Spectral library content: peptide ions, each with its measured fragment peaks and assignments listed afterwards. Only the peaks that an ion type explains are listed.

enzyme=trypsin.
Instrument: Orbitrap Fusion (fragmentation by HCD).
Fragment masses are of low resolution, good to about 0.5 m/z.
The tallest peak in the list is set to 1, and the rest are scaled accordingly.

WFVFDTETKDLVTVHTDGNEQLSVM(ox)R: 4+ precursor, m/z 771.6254
  159.0	0.69 (immonium W)
  175.2	0.20 (y1)
  306.1	0.68 (a2)
  322.2	0.14 (y2)
  334.2	0.37 (b2)
  421.2	0.09 (y3)
  433.2	0.12 (b3)
  508.3	0.30 (y4)
  621.3	0.28 (y5)
  695.3	0.16 (b5)
  736.4	1.00 (b19^3)
  751.5	0.24 (y13^2)
  767.5	0.26 (precursor-18^4)
  851.6	0.36 (y15^2)
  878.5	0.28 (y7)
  884.7	0.44 (y23^3)
  917.7	0.61 (y24^3)
  965.7	0.23 (y17^2)
  966.6	0.48 (y25^3)
  1049.4	0.20 (y9)
  1164.3	0.20 (y10)
  1165.4	0.12 (y10+i)
  1265.4	0.20 (y11)
  1266.5	0.10 (y11+i)
  1326.2	0.05 (y23^2)
  1382.6	0.07 (b11)
  1402.6	0.08 (y12)
  1403.7	0.05 (y12+i)
  1501.8	0.04 (y13)
  1701.9	0.01 (y15)
Match confidence: very strong

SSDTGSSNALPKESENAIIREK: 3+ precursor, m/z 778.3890
  129.2	0.42 (y1-18)
  147.0	0.45 (y1)
  157.1	0.24 (b2-18)
  175.1	0.51 (b2)
  272.1	0.53 (b3-18)
  391.1	0.22 (b4)
  432.2	0.19 (y3)
  448.1	0.14 (b5)
  658.4	0.22 (y5)
  682.2	0.24 (y19^3)
  707.5	0.72 (y12^2)
  764.0	0.72 (y13^2)
  843.3	0.21 (y7)
  856.6	0.21 (y15^2)
  895.2	0.16 (b18^2)
  900.1	0.60 (y16^2)
  943.5	0.51 (y17^2)
  972.1	1.00 (y18^2)
  1022.6	0.55 (y19^2)
  1080.1	0.40 (y20^2)
  1316.6	0.07 (y11)
  1343.6	0.15 (b14-18)
  1413.7	0.40 (y12)
  1414.8	0.22 (y12+i)
  1508.7	0.03 (y13-18)
  1526.7	0.02 (y13)
Match confidence: very strong

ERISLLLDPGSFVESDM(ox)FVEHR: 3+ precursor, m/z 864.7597
  175.1	0.20 (y1)
  312.2	0.25 (y2)
  357.2	0.15 (b6^2)
  441.2	0.18 (y3)
  486.2	0.11 (b4)
  599.3	0.17 (b5)
  687.3	0.18 (y5)
  706.3	0.15 (y11^2)
  712.4	0.19 (b6)
  714.6	0.15 (b13^2)
  922.5	0.20 (b8-18)
  940.5	1.00 (b8)
  941.5	0.37 (b8+i)
  1019.5	0.21 (b9-18)
  1036.4	0.28 (y8)
  1094.7	0.15 (b10)
  1163.6	0.25 (b11-18)
  1165.4	0.34 (y9)
  1166.4	0.18 (y9+i)
  1181.5	0.18 (b11)
  1182.5	0.15 (b11+i)
  1200.6	0.14 (b21-18^2)
  1264.5	0.22 (y10)
  1328.7	0.11 (b12)
  1427.6	0.06 (b13)
  1758.8	0.02 (b16)
Match confidence: very strong

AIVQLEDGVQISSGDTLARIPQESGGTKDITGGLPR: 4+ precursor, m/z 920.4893
  157.1	0.38 (a2)
  175.1	0.15 (y1)
  185.1	0.41 (b2)
  284.2	0.22 (b3)
  385.1	0.09 (y3)
  412.2	0.14 (b4)
  497.3	0.09 (a5)
  525.4	0.11 (b5)
  600.5	0.07 (y6)
  713.3	0.12 (y7)
  769.4	0.14 (b7)
  838.7	0.41 (y25^3)
  876.1	0.30 (y26^3)
  971.2	0.57 (y29^3)
  1009.3	0.78 (y30^3)
  1052.4	1.00 (y31^3)
  1089.9	0.82 (y32^3)
  1166.5	0.20 (b11)
  1253.5	0.33 (b12)
  1257.3	0.69 (y25^2)
  1313.7	0.37 (y26^2)
  1377.8	0.26 (y27^2)
  1455.8	0.13 (y29^2)
  1577.9	0.05 (y31^2)
  1612.8	0.05 (y16)
Match confidence: very strong

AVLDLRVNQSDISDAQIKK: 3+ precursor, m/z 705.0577
  129.1	0.38 (y1-18)
  143.1	0.66 (a2)
  147.1	0.22 (y1)
  171.1	0.41 (b2)
  275.2	0.17 (y2)
  388.3	0.08 (y3)
  399.1	0.12 (b4)
  441.3	0.08 (b8^2)
  569.5	0.12 (y5-18)
  587.4	0.11 (y5)
  648.5	0.12 (y17^3)
  699.5	0.34 (precursor-18^3)
  789.4	0.21 (y7)
  857.9	0.19 (y15^2)
  884.4	0.24 (y8-18)
  915.6	0.43 (y16^2)
  972.2	1.00 (y17^2)
  1017.5	0.10 (y9)
  1104.5	0.07 (y10)
  1211.6	0.13 (b11)
  1212.6	0.07 (b11+i)
Match confidence: very strong

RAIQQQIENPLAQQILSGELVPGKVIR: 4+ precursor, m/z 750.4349
  129.2	0.09 (a1)
  175.2	0.17 (y1)
  299.2	0.13 (b5^2)
  335.4	0.24 (y6^2)
  341.3	0.39 (b3)
  363.3	0.32 (b6^2)
  419.7	0.13 (b7^2)
  469.3	0.29 (b4)
  541.5	0.25 (b9^2)
  578.1	0.14 (y11^2)
  589.8	0.15 (b10^2)
  597.4	0.20 (b5)
  640.3	0.32 (y18^3)
  669.4	1.00 (y6)
  670.4	0.35 (y6+i)
  691.1	0.21 (y13^2)
  725.4	0.50 (b6)
  726.4	0.19 (b6+i)
  737.4	0.34 (b13-17^2 or b13-18^2)
  768.5	0.26 (y7)
  854.6	0.47 (y16^2)
  949.4	0.60 (b8-18)
  959.7	0.73 (y18^2)
  967.5	0.31 (b8)
  1067.6	0.22 (y10)
  1081.4	0.72 (y20^2 or b9)
  1154.6	0.32 (y11)
  1155.6	0.12 (y11+i)
  1249.7	0.05 (y12-18)
  1267.7	0.25 (y12)
  1268.8	0.14 (y12+i)
  1291.7	0.08 (b11)
  1362.7	0.06 (b12)
  1363.7	0.04 (b12+i)
  1380.8	0.07 (y13)
  1381.8	0.04 (y13+i)
  1508.8	0.04 (y14)
Match confidence: very strong